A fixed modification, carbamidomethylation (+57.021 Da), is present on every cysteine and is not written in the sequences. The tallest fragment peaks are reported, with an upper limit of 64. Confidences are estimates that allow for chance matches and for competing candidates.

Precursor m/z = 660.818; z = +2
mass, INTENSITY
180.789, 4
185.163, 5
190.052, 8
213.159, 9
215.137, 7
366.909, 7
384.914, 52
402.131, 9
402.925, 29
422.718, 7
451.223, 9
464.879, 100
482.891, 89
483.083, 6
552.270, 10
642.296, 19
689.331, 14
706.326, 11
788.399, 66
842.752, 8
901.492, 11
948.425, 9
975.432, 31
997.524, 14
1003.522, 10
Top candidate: (ac)-M(ox)ETIVHTFER
Match confidence: high, 99%
Theoretical neutral mass: 1319.6180 Da | Matched intensity: 24% | Protein's organism: Paramecium tetraurelia | Observed mass: 1319.621 Da | Residues whose order the peaks leave open: E2-T3, F8-R10
Peak identities: 190.052: b1 | 402.131: b3-H2O | 451.223: y3 | 552.270: y4 | 689.331: y5 | 788.399: y6 | 901.492: y7

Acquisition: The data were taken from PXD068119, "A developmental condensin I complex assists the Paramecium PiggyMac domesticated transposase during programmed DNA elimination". This sample is of Paramecium tetraurelia origin. The protease used was trypsin. MS instrument: timsTOF Pro 2.